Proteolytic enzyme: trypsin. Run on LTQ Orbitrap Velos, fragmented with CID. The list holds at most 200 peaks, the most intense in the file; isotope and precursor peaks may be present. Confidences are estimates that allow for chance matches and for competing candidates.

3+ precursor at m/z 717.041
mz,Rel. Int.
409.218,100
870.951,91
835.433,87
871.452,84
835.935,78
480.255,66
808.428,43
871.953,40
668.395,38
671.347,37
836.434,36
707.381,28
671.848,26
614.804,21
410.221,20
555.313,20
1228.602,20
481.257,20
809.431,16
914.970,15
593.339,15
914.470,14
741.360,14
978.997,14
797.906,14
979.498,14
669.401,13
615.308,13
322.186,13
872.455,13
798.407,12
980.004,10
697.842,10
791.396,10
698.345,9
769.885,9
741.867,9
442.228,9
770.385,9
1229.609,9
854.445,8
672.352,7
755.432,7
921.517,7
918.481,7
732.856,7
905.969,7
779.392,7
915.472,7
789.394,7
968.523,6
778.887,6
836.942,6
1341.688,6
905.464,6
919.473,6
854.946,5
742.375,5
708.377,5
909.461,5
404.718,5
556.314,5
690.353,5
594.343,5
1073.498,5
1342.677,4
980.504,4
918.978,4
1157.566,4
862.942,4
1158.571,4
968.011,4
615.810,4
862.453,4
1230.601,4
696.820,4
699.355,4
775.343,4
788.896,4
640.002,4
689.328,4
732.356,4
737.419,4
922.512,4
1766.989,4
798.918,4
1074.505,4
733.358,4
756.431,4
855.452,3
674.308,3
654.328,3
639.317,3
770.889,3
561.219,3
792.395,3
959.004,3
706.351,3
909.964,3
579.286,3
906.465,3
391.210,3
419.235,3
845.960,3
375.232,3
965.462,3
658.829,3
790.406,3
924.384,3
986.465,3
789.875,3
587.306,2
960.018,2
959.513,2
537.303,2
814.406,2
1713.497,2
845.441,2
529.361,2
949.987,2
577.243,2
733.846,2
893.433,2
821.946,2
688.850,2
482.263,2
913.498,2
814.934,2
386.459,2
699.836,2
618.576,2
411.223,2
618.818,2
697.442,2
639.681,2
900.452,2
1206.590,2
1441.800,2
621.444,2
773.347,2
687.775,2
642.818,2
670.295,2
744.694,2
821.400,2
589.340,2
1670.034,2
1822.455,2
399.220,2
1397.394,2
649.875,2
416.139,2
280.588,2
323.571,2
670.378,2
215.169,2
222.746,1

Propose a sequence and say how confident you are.
VDVGALISSADQ[+0.9840]AITNLASFR - probable

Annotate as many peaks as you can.
322.186 [y2], 409.218 [y3], 480.255 [y4], 593.339 [y5], 707.381 [y6], 808.428 [y7], 404.718 [y7^2+], 921.517 [y8], 618.818 [y11^2+], 654.328 [y12^2+], 697.842 [y13^2+], 741.360 [y14^2+], 797.906 [y15^2+], 854.445 [y16^2+], 918.481 [y18^2+], 968.011 [y19^2+], 442.228 [b5], 555.313 [b6], 668.395 [b7], 755.432 [b8], 913.498 [b10], 1157.566 [b12], 1228.602 [b13], 1341.688 [b14], 391.210 [y3-H2O], 690.353 [y6-NH3], 791.396 [y7-NH3], 689.328 [y13-NH3^2+], 732.356 [y14-H2O^2+], 732.856 [y14-NH3^2+], 788.896 [y15-H2O^2+], 789.394 [y15-NH3^2+], 845.441 [y16-H2O^2+], 959.004 [y19-H2O^2+], 537.303 [b6-H2O], 737.419 [b8-H2O], 410.221 [y3 13C], 411.223 [y3 13C2], 481.257 [y4 13C], 482.263 [y4 13C2], 556.314 [b6 13C], 594.343 [y5 13C], 669.401 [b7 13C], 698.345 [y13^2+ 13C], 733.358 [y14-NH3^2+ 13C], 741.867 [y14^2+ 13C], 742.375 [y14^2+ 13C2], 756.431 [b8 13C], 792.395 [y7-NH3 13C], 798.407 [y15^2+ 13C], 809.431 [y7 13C], 854.946 [y16^2+ 13C], 855.452 [y16^2+ 13C2], 918.978 [y18^2+ 13C], 919.473 [y18^2+ 13C2], 959.513 [y19-H2O^2+ 13C], 960.018 [y19-H2O^2+ 13C2], 1158.571 [b12 13C], 1229.609 [b13 13C]

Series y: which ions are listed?
y2, y3, y4, y5, y6, y7, y8, y11, y12, y13, y14, y15, y16, y18 and y19.